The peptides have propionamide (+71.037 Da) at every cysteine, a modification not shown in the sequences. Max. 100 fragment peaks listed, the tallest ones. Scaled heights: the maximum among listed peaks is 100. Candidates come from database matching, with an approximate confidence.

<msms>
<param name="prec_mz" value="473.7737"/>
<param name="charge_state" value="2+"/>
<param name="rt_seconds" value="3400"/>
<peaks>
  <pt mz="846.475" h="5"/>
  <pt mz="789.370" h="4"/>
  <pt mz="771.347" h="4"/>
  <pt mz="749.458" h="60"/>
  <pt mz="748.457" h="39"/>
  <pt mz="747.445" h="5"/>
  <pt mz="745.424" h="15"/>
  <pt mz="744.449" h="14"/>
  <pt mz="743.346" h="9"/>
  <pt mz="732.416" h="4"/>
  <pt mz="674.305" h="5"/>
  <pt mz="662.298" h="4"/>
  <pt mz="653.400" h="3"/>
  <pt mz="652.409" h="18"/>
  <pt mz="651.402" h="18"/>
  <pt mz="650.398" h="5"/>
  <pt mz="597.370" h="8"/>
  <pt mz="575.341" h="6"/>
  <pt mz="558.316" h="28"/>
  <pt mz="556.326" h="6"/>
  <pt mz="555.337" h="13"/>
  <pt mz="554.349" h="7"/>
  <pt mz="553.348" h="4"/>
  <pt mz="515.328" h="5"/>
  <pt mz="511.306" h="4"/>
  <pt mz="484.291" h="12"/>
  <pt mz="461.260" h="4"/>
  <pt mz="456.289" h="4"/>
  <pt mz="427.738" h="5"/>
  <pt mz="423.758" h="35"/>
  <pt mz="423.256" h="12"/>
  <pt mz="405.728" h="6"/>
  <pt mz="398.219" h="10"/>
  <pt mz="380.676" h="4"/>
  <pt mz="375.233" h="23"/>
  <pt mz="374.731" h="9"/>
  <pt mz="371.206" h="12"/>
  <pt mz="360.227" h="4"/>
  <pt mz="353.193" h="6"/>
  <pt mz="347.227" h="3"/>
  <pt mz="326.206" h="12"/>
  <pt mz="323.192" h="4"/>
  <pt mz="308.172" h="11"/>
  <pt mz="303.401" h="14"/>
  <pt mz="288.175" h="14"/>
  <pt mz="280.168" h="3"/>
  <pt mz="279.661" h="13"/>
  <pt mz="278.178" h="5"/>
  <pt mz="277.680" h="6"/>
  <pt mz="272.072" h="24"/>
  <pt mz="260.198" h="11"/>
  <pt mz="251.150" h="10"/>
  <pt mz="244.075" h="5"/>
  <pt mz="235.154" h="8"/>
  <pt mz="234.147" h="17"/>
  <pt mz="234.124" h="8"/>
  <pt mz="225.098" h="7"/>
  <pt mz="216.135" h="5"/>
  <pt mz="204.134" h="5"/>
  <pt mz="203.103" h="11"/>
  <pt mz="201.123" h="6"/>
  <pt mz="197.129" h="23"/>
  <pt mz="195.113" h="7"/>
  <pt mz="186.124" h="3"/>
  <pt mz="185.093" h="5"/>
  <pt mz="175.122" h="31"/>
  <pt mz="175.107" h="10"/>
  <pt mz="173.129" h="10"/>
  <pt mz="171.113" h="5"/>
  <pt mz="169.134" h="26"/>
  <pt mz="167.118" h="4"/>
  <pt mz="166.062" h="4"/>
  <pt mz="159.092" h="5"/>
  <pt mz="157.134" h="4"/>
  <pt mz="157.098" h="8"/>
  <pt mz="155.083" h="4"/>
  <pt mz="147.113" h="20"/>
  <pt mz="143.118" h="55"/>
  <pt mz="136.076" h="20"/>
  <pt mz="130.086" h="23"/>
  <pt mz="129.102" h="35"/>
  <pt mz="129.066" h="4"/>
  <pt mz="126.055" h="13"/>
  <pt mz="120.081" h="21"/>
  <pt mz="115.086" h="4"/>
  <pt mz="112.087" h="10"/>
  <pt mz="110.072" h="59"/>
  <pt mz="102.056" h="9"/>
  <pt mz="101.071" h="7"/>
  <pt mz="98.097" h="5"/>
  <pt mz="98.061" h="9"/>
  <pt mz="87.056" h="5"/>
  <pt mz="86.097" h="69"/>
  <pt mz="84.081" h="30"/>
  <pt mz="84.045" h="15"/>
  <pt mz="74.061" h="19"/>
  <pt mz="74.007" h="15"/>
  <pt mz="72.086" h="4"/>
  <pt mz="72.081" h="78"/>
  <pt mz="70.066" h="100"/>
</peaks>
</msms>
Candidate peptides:
  TTFLHISK [0.99]
Mods: none | Formula: C44H71N11O12 | Calculated mass: 945.5284 Da | Precursor error: +4.7 ppm | Matched intensity: 27% | Backbone bonds with an ion: 7 of 7 | Precursor neutral mass: 945.533 Da
Peak labels: [(74.061, "a1"), (84.081, "immonium K-NH3"), (86.097, "immonium L/I"), (110.072, "immonium H"), (120.081, "immonium F"), (129.102, "y1-H2O"), (130.086, "y1-NH3"), (147.113, "y1"), (175.107, "a2"), (185.093, "b2-H2O"), (203.103, "b2"), (216.135, "y2-H2O"), (234.147, "y2"), (347.227, "y3"), (398.219, "internal FLH"), (423.256, "y7++"), (484.291, "y4"), (511.306, "internal FLHI"), (597.370, "y5"), (744.449, "y6")]

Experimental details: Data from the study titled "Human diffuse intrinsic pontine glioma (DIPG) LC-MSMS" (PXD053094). The sample derives from Homo sapiens. Conditions of this sample: material: anti-Flag immunoprecipitate from whole-cell lysate; extract: Flag affinity pull-down, SDS-PAGE gel bands. Digestion protease: trypsin. Instrument: Q Exactive HF; fragmentation: HCD.